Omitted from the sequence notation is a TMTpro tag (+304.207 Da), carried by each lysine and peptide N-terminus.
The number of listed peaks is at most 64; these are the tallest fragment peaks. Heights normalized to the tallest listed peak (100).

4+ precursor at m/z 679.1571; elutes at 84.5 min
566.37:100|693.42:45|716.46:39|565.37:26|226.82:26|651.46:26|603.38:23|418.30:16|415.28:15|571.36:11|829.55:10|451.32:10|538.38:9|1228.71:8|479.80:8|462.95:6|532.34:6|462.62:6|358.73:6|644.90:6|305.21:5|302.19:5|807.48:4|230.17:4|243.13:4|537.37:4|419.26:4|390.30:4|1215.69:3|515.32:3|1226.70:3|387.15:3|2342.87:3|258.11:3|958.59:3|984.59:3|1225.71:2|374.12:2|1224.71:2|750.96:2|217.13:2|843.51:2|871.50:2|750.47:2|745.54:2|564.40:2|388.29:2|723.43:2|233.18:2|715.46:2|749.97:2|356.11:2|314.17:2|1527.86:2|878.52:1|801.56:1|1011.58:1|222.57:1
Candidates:
1) NIALIEAADLPFGSNKK 0.99
Theoretical neutral mass: 2712.5996 Da
Intensity explained: 40%
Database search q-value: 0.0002
Taxon: Bdellovibrio bacteriovorus
Marked peaks:
| m/z | ion |
|---|---|
| 451.32 | y1 |
| 571.36 | y5++ |
| 644.90 | y6++ |
| 693.42 | y7++ |
| 462.62 | y7+++ |
| 749.97 | y8++ |
| 807.48 | y9++ |
| 878.52 | y11++ |
| 419.26 | b1 |
| 532.34 | b2 |
| 603.38 | b3 |
| 716.46 | b4 |
| 829.55 | b5 |
| 958.59 | b6 |
| 1215.69 | b9 |
| 515.32 | b2-NH3 |
| 258.11 | int. AAD |
| 314.17 | int. IEA |
| 387.15 | int. EAAD |
| 305.21 | whole tag |
| 462.95 | y7+++ isotope |
| 750.47 | y8++ isotope |
| 750.96 | y8++ 2nd isotope |

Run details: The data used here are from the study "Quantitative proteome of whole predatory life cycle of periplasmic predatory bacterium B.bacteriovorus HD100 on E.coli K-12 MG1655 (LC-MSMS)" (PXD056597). Material from Bdellovibrio bacteriovorus HD100 was analysed. Sample conditions: strain: HD100 and K-12 MG1655; material: cell pellet; genotype: wild type; medium: Ca/HEPES buffer. The protease used was trypsin. The experiment used Orbitrap Fusion Lumos as its mass spectrometer.